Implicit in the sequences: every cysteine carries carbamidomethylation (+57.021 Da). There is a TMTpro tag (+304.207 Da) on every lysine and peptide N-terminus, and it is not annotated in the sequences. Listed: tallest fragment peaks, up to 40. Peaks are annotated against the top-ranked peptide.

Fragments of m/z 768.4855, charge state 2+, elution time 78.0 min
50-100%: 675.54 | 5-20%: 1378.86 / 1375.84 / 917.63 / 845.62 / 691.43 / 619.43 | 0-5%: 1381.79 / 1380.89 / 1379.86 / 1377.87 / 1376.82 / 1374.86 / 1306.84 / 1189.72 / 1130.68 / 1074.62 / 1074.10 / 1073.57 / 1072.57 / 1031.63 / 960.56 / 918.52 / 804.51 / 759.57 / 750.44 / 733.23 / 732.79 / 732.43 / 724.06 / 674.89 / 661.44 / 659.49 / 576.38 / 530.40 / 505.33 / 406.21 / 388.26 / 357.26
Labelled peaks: b1 at 406.21, b2 at 505.33, b3 at 576.38, y3 at 619.43, b7²⁺ at 675.54, b4 at 691.43, precursor-H2O²⁺ at 759.57, b5 at 804.51, y5 at 845.62, b6 at 917.63, b6 iso1 at 918.52, y6 at 960.56, y7 at 1031.63, y8 at 1130.68
Suggested sequence: TVADLIKPA
Confidence: firm, 99%
Alternative assignments: -
Mods: only the fixed ones
Formula: C58[13C]14H124N12[15N]4O19
Precursor error: -1.0 ppm
Protein: glycerophosphodiester phosphodiesterase (KY5_1352c, A0A291Q3N0)
Protein positions: 279-287
Protein's organism: Streptomyces formicae
Neutral mass: 1534.956 Da

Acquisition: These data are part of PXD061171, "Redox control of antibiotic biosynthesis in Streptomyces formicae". The sample was sourced from Streptomyces formicae. Protein cleavage by trypsin. MS instrument: Orbitrap Eclipse | fragmentation: CID. Expect fragment mass errors of up to 0.5 m/z.